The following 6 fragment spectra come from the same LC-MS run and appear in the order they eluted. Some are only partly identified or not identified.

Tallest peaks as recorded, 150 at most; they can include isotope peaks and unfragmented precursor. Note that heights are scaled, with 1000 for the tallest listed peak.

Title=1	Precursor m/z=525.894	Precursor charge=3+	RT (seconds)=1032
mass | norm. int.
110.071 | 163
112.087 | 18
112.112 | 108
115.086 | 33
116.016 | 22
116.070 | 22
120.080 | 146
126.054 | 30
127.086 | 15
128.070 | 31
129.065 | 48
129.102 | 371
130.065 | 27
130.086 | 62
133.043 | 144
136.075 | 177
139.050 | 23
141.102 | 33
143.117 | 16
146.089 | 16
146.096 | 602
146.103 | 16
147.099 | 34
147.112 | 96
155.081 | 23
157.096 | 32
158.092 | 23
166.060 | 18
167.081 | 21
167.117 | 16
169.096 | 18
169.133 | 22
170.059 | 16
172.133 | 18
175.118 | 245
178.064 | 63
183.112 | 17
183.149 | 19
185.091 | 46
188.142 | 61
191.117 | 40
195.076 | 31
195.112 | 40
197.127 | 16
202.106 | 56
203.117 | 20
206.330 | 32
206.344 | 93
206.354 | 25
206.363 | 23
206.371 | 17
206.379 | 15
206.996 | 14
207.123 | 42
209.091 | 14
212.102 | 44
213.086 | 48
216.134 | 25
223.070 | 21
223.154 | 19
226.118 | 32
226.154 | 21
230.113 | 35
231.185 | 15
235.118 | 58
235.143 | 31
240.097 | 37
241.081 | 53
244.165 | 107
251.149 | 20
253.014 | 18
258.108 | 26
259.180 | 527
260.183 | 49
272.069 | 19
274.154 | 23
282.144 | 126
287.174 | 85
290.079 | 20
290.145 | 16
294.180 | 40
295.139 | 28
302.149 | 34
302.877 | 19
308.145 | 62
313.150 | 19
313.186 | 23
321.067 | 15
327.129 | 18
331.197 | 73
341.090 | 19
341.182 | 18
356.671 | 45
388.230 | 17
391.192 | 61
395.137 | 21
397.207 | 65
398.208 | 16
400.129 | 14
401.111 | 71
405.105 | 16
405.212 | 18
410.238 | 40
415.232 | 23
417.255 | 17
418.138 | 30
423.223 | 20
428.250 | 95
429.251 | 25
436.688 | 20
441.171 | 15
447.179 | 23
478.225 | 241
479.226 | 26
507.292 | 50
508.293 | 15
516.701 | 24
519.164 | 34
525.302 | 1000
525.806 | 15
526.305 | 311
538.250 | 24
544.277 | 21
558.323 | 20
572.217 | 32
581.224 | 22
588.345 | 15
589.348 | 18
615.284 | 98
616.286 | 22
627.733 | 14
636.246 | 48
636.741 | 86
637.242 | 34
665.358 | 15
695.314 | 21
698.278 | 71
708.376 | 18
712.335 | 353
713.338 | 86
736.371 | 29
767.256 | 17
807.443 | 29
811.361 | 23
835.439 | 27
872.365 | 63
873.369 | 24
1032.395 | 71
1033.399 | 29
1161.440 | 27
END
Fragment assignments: 175.118 y1, 290.145 y2, 391.192 y3, 478.225 y4, 615.284 y5, 308.145 y5++, 712.335 y6, 356.671 y6++, 872.365 y7, 436.688 y7++, 1032.395 y8, 516.701 y8++, 1161.440 y9, 581.224 y9++, 287.174 b2, 415.232 b3, 544.277 b4, 158.092 y1-NH3, 695.314 y6-NH3, 572.217 y9-H2O++, 636.246 y10-H2O++, 636.741 y10-NH3++, 112.112 a1, 259.180 a2, 400.129 QEC(+57.02)-H2O internal, 418.138 QEC(+57.02) internal, 441.171 HSTD internal, 110.071 Imm-H, 112.087 Imm-R-NH3, 120.080 Imm-F, 133.043 Imm-C(cam), 260.183 a2 iso1, 479.226 y4 iso1, 616.286 y5 iso1, 637.242 y10-NH3++ iso1, 713.338 y6 iso1, 873.369 y7 iso1, 1033.399 y8 iso1
Call: (+26.02)-LFQEC(+57.02)C(+57.02)PHSTDR
Probability: 85%

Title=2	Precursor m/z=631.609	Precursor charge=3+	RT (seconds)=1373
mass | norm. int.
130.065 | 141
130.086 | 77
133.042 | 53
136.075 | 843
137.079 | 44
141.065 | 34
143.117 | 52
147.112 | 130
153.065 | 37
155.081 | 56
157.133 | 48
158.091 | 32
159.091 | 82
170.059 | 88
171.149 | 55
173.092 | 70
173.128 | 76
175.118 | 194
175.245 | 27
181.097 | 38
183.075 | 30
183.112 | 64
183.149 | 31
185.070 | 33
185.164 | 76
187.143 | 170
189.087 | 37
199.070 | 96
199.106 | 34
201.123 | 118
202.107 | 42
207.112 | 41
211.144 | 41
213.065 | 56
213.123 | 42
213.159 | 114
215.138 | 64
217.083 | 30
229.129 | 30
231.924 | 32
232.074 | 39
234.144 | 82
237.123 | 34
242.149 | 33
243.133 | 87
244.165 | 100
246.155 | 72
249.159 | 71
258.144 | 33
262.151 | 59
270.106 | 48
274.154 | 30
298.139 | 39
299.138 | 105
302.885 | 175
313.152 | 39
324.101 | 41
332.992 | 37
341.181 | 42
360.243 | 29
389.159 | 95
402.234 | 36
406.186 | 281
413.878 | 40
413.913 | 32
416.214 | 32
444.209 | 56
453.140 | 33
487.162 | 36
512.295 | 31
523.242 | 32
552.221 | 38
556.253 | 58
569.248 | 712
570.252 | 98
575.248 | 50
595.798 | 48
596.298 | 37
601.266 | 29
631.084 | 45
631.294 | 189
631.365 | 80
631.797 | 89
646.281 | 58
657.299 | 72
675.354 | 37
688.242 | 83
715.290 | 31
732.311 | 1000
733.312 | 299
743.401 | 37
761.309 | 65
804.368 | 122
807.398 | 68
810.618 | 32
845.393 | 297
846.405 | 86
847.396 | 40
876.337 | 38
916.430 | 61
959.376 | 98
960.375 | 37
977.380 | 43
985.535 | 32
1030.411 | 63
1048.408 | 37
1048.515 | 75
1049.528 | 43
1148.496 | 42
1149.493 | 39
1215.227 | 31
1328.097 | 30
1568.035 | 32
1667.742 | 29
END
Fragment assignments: 175.118 y1, 246.155 y2, 406.186 y3, 569.248 y4, 732.311 y5, 845.393 y6, 916.430 y7, 575.248 b5, 646.281 b6, 761.309 b7, 876.337 b8, 977.380 b9, 1048.408 b10, 158.091 y1-NH3, 229.129 y2-NH3, 389.159 y3-NH3, 552.221 y4-NH3, 715.290 y5-NH3, 959.376 b9-H2O, 1030.411 b10-H2O, 733.312 a7, 155.081 TA-H2O internal, 173.092 TA internal, 173.128 SL-CO internal, 183.112 SL-H2O internal, 189.087 DT-CO internal, 199.070 DT-H2O internal, 201.123 SL internal, 217.083 DT internal, 232.074 C(+57.02)A internal, 242.149 LQ internal, 324.101 YC(+57.02) internal, 444.209 N(+0.98)SLQ internal, 487.162 YYC(+57.02) internal, 133.042 Imm-C(cam), 136.075 Imm-Y, 137.079 Imm-Y iso1, 570.252 y4 iso1, 960.375 b9-H2O iso1
Call: MN(+0.98)SLQADDTAIYYC(+57.02)AR
Probability: 65%
Lower-ranked matches: MNSLQ(+0.98)ADDTAIYYC(+57.02)AR (30%)
Same sequence; the site is what is uncertain.

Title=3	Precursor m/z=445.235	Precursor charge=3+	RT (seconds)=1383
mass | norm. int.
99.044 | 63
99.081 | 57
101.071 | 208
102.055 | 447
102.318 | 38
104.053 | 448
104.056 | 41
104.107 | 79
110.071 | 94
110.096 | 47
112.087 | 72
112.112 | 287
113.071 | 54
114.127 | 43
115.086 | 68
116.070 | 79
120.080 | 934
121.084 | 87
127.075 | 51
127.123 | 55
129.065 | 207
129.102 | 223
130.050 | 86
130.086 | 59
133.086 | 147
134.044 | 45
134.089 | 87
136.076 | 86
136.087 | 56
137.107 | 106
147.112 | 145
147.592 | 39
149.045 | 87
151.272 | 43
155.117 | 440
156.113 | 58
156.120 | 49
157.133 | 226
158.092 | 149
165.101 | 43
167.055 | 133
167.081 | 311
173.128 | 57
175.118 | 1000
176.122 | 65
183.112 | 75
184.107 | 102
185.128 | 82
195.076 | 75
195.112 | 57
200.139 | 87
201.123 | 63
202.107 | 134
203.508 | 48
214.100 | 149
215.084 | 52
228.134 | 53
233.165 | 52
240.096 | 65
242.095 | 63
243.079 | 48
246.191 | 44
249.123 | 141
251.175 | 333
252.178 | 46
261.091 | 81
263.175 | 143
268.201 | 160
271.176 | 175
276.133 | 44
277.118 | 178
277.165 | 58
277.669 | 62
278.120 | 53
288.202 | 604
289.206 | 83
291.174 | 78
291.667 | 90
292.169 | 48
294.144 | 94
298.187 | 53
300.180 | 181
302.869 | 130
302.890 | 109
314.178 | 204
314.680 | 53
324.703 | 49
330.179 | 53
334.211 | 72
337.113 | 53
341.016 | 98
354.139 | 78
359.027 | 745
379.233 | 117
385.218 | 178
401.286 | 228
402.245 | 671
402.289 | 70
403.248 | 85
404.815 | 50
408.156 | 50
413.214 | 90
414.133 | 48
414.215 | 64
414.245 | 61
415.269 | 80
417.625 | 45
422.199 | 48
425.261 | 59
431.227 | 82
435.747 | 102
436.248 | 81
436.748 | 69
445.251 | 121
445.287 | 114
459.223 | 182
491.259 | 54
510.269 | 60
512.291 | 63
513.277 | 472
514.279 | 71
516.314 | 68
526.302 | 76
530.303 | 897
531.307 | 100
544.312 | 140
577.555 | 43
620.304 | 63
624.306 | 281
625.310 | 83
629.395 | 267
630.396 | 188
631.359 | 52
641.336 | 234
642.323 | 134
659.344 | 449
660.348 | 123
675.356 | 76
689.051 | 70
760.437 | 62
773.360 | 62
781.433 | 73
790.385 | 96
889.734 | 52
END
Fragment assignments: 175.118 y1, 288.202 y2, 402.245 y3, 530.303 y4, 659.344 y5, 330.179 y5++, 790.385 y6, 268.201 b2, 415.269 b3, 544.312 b4, 675.356 b5, 158.092 y1-NH3, 271.176 y2-NH3, 385.218 y3-NH3, 512.291 y4-H2O, 513.277 y4-NH3, 641.336 y5-H2O, 642.323 y5-NH3, 773.360 y6-NH3, 251.175 b2-NH3, 526.302 b4-H2O, 112.112 a1, 516.314 a4, 200.139 NL-CO internal, 228.134 NL internal, 243.079 EM-H2O internal, 249.123 FE-CO internal, 261.091 EM internal, 277.118 FE internal, 408.156 FEM internal, 101.071 Imm-Q, 102.055 Imm-E, 104.053 Imm-M, 112.087 Imm-R-NH3, 120.080 Imm-F, 121.084 Imm-F iso1, 176.122 y1 iso1, 252.178 b2-NH3 iso1, 278.120 FE internal iso1, 289.206 y2 iso1, 403.248 y3 iso1, 514.279 y4-NH3 iso1, 531.307 y4 iso1, 660.348 y5 iso1
Call: (+26.02)-IKFEMEQNLR
Probability: 85%

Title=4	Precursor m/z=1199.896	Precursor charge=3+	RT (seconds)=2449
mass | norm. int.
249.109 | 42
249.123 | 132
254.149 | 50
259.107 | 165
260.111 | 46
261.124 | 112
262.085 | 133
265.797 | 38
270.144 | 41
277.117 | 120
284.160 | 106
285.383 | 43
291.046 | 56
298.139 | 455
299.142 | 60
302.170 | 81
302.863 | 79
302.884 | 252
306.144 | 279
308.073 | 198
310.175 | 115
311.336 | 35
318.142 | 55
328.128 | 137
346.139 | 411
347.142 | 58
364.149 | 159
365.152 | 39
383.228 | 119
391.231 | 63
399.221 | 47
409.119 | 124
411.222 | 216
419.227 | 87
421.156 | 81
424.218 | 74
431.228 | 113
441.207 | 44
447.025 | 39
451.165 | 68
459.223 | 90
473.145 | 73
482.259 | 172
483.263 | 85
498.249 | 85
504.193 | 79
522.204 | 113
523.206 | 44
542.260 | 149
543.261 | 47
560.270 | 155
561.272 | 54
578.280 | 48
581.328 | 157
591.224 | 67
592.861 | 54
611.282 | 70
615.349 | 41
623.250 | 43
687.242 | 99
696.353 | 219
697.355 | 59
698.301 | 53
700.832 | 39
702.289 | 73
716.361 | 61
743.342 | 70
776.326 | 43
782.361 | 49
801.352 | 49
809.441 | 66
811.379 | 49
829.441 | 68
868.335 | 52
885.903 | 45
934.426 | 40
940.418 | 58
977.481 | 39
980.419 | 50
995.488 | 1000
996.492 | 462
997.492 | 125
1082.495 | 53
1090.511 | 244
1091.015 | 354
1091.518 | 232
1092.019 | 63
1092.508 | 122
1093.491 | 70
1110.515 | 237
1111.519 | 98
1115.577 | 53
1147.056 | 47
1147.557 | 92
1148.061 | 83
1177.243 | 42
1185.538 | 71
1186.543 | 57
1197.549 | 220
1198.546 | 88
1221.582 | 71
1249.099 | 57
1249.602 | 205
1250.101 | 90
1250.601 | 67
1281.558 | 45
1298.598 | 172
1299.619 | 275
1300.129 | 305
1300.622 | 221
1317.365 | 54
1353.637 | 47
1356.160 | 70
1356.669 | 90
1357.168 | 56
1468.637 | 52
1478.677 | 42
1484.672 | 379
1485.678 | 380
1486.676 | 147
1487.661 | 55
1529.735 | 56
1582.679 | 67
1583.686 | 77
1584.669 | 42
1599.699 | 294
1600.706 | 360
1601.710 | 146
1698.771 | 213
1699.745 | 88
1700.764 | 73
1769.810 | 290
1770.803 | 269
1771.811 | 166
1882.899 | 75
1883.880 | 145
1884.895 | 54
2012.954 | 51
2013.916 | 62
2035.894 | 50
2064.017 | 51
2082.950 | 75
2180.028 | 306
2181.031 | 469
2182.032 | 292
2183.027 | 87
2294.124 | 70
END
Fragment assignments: 310.175 y2, 424.218 y3, 782.361 y6, 995.488 y8, 498.249 y8++, 1110.515 y9, 1197.549 y10, 1298.598 y11, 1484.672 y12, 1599.699 y13, 1698.771 y14, 1769.810 y15, 1882.899 y16, 2082.950 y18, 2180.028 y19, 1090.511 y19++, 1147.056 y20++, 1249.099 y22++, 1299.619 y23++, 1356.160 y24++, 277.117 b2, 364.149 b3, 578.280 b5, 977.481 y8-H2O, 1092.508 y9-H2O, 1093.491 y9-NH3, 1281.558 y11-NH3, 1582.679 y13-NH3, 259.107 b2-H2O, 346.139 b3-H2O, 459.223 b4-H2O, 560.270 b5-H2O, 934.426 b8-CH4SO, 980.419 b8-H2O, 249.123 a2, 261.124 M(+15.99)I internal, 262.085 TC(+57.02) internal, 284.160 SLT-H2O internal, 298.139 PAE internal, 302.170 SLT internal, 306.144 TGF internal, 308.073 C(+57.02)M(+15.99) internal, 399.221 IAVD internal, 409.119 TC(+57.02)M(+15.99) internal, 411.222 LPAE internal, 419.227 ITGF internal, 421.156 C(+57.02)M(+15.99)I internal, 482.259 PAEIA internal, 522.204 LTC(+57.02)M(+15.99) internal, 581.328 PAEIAV internal, 260.111 b2-H2O iso1, 299.142 PAE internal iso1, 347.142 b3-H2O iso1, 365.152 b3 iso1, 483.263 PAEIA internal iso1, 523.206 LTC(+57.02)M(+15.99) internal iso1, 561.272 b5-H2O iso1, 996.492 y8 iso1, 997.492 y8 iso2, 1091.015 y19++ iso1, 1091.518 y19++ iso2, 1092.019 y19++ iso3, 1111.519 y9 iso1, 1147.557 y20++ iso1, 1148.061 y20++ iso2, 1198.546 y10 iso1, 1249.602 y22++ iso1, 1250.101 y22++ iso2, 1250.601 y22++ iso3, 1300.129 y23++ iso1, 1300.622 y23++ iso2, 1356.669 y24++ iso1, 1357.168 y24++ iso2, 1485.678 y12 iso1, 1486.676 y12 iso2, 1583.686 y13-NH3 iso1, 1600.706 y13 iso1, 1601.710 y13 iso2, 1770.803 y15 iso1, 1771.811 y15 iso2, 2181.031 y19 iso1, 2182.032 y19 iso2, 2183.027 y19 iso3
Call: EFSLTC(+57.02)M(+15.99)ITGFLPAEIAVDWTSN(+0.98)GRTEQNYK as its M+2 isotope
Probability: 90%

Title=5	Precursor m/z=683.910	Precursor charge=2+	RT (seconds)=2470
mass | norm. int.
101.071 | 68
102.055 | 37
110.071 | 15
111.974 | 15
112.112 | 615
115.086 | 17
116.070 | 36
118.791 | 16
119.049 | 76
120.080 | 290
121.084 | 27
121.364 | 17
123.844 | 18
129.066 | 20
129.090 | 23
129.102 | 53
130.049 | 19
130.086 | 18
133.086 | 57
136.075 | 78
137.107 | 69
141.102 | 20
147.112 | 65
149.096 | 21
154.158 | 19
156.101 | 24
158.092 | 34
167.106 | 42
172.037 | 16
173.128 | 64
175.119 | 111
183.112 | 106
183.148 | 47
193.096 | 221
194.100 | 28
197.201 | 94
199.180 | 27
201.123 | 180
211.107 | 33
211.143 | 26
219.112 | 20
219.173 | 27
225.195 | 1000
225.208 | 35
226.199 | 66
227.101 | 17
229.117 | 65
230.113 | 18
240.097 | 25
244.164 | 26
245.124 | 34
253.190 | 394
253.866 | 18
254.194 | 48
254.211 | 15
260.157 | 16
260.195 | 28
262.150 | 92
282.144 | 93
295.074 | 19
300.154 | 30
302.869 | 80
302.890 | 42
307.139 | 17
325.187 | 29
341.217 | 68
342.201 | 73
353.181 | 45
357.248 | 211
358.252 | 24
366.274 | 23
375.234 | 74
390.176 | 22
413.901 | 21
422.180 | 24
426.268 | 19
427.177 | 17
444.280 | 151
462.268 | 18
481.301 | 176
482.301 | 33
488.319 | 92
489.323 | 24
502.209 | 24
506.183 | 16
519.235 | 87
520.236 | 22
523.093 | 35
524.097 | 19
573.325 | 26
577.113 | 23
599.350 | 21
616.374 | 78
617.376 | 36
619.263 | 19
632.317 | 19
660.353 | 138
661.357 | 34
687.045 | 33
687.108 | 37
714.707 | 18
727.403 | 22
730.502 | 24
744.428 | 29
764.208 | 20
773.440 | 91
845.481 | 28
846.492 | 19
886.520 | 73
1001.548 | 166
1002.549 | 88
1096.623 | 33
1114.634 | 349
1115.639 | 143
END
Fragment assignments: 147.112 y1, 260.195 y2, 357.248 y3, 444.280 y4, 573.325 y5, 660.353 y6, 773.440 y7, 886.520 y8, 1001.548 y9, 1114.634 y10, 253.190 b2, 366.274 b3, 481.301 b4, 129.102 y1-H2O, 130.086 y1-NH3, 426.268 y4-H2O, 1096.623 y10-H2O, 112.112 a1, 225.195 a2, 173.128 IS-CO internal, 183.112 IS-H2O internal, 183.148 PI-CO internal, 201.123 IS internal, 211.143 PI internal, 229.117 LD internal, 342.201 ILD internal, 102.055 Imm-E, 226.199 a2 iso1, 254.194 b2 iso1, 358.252 y3 iso1, 482.301 b4 iso1, 661.357 y6 iso1, 1002.549 y9 iso1, 1115.639 y10 iso1
Call: (+26.02)-IILDLISESPIK
Probability: 80%

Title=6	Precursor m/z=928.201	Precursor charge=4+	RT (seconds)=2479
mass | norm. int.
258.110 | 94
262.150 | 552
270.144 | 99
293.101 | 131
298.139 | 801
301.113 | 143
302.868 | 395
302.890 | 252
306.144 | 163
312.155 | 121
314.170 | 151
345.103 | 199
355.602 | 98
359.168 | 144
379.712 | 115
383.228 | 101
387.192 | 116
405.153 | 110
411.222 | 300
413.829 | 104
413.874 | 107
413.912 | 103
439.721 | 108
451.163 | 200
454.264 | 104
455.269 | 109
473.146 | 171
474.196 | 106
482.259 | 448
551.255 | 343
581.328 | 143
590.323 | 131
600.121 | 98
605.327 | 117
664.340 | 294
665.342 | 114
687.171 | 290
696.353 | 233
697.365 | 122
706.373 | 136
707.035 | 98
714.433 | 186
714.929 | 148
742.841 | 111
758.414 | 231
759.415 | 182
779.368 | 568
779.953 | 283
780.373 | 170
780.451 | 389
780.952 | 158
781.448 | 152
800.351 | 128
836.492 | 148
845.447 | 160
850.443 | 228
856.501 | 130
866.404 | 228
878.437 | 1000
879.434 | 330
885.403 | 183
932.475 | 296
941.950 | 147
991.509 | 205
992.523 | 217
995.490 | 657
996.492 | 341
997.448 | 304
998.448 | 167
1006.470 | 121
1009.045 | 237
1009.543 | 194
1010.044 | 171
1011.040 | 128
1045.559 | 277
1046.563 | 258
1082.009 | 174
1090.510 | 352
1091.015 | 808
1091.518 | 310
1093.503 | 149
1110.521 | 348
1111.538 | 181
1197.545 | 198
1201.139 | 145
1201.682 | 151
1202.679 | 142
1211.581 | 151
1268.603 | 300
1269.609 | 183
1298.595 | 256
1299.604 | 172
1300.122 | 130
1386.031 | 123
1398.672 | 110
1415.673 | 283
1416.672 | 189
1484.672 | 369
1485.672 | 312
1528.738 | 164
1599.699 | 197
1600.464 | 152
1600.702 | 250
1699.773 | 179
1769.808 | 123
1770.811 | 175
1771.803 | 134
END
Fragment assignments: 995.490 y8, 1197.545 y10, 1298.595 y11, 1484.672 y12, 742.841 y12++, 1599.699 y13, 800.351 y13++, 1769.808 y15, 885.403 y15++, 941.950 y16++, 1006.470 y17++, 1090.510 y19++, 605.327 b5, 706.373 b6, 866.404 b7, 997.448 b8, 1110.521 b9, 1211.581 b10, 1268.603 b11, 1415.673 b12, 1528.738 b13, 1699.773 b30++, 1082.009 y19-NH3++, 1093.503 b9-NH3, 298.139 PAE internal, 306.144 TGF internal, 314.170 AEI internal, 411.222 LPAE internal, 482.259 PAEIA internal, 581.328 PAEIAV internal, 996.492 y8 iso1, 998.448 b8 iso1, 1091.015 y19++ iso1, 1091.518 y19++ iso2, 1269.609 b11 iso1, 1299.604 y11 iso1, 1416.672 b12 iso1, 1485.672 y12 iso1, 1600.702 y13 iso1, 1770.811 y15 iso1, 1771.803 y15 iso2
Call: KEFSLTC(+57.02)MITGFLPAEIAVDWTSN(+0.98)GRTEQNYK as its M+2 isotope
Probability: 90%

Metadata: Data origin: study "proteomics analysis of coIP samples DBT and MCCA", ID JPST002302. Source species: Mus musculus. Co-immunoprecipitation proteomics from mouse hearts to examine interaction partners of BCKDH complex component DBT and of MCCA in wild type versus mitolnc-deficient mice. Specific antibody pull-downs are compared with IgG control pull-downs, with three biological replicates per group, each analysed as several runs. Sample conditions: genotype: wild type; treatment: IgG control pull-down. Protease for the digest: trypsin. Acquisition: HCD on Q Exactive.